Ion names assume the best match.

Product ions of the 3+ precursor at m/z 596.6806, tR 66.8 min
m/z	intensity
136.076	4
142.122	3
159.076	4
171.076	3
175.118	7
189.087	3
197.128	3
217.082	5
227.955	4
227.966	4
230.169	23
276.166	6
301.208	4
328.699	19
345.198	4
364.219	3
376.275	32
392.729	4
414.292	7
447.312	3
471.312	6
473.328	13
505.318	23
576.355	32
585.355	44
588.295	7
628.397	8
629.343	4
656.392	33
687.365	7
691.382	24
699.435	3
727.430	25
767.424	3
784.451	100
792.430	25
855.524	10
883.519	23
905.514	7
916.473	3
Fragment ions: [(376.275, "y1 +K[+229.1629]"), (505.318, "y2 +E"), (576.355, "y3 +A"), (691.382, "y4 +D"), (792.430, "y5 +T"), (905.514, "y6 +L"), (301.208, "b1 +[+229.1629]-A"), (414.292, "b2 +L"), (471.312, "b3 +G"), (585.355, "b4 +N"), (656.392, "b5 +A"), (727.430, "b6 +A"), (784.451, "b7 +G"), (883.519, "b8 +V"), (767.424, "b7-NH3"), (628.397, "a5"), (699.435, "a6"), (855.524, "a8"), (189.087, "int TD-CO"), (217.082, "int TD"), (230.169, "tag ion")]
Candidate peptides:
1. [+229.1629]-ALGNAAGVLTDAEK[+229.1629] - 99%
Modifications: a TMT 6/10/11-plex tag on the N-terminus and a TMT 6/10/11-plex tag on K14 | Elemental formula: C72[13C]8H136N18[15N]2O25 | Bonds covered: 13 of 13 | Protein: RH07106p (Dmel\CG3061, Q9VFP0) | Location: 149-162 | Organism: Drosophila melanogaster | Observed mass: 1787.020 Da | Order not fixed by the main ion series: none

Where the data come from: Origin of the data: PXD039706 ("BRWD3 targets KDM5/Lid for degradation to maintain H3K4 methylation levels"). This sample is of Drosophila melanogaster origin. The digesting enzyme was trypsin. The instrument in this experiment was Orbitrap Fusion; ions were fragmented by HCD.